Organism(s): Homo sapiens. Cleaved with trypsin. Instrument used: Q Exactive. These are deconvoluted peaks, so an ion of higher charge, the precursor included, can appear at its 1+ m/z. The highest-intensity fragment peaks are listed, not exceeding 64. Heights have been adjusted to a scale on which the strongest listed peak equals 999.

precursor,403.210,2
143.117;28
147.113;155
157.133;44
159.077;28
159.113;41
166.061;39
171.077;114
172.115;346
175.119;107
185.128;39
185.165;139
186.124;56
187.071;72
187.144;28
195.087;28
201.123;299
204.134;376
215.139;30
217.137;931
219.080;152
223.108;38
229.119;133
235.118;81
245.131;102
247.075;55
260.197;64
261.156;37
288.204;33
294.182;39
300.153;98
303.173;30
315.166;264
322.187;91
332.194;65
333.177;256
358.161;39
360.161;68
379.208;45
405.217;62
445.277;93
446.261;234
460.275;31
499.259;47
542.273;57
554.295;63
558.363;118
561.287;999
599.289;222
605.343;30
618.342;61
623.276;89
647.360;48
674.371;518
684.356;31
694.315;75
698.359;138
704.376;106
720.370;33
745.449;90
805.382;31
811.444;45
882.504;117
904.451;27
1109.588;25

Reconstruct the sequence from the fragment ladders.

Since the precursor at m/z 403.210 has charge 2+, its neutral mass is 804.405 Da.

The y ions, taken from the C-terminus, build up from water plus a proton (19.018):
y1 147.113: +128.095 = K
y2 204.134: +57.021 = G
y3 333.177: +129.043 = E
y4 446.261: +113.084 = L/I
y5 561.287: +115.026 = D
y6 674.371: +113.084 = L/I
The gap from the last y ion to the whole peptide (MH+) is 131.04, which corresponds to M

b ions in order from the N-terminus, measured from a proton (1.007):
b2 245.131: +244.124 = maybe F + P, or L/I + M; order not shown
b3 360.161: +115.030 = D

Matched peptide: MIDIEGK. Calculated mass: 804.405 Da. These steps cannot tell L from I.

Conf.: 0.99
Fragment assignments: 147.113 -> y1, 159.077 -> internal EG-CO, 186.124 -> y2-H2O, 187.071 -> internal EG, 201.123 -> internal ID-CO, 204.134 -> y2, 217.137 -> a2, 229.119 -> internal ID, 245.131 -> b2, 300.153 -> internal IEG, 315.166 -> y3-H2O, 333.177 -> y3, 358.161 -> internal DIE, 360.161 -> b3, 446.261 -> y4, 561.287 -> y5, 674.371 -> y6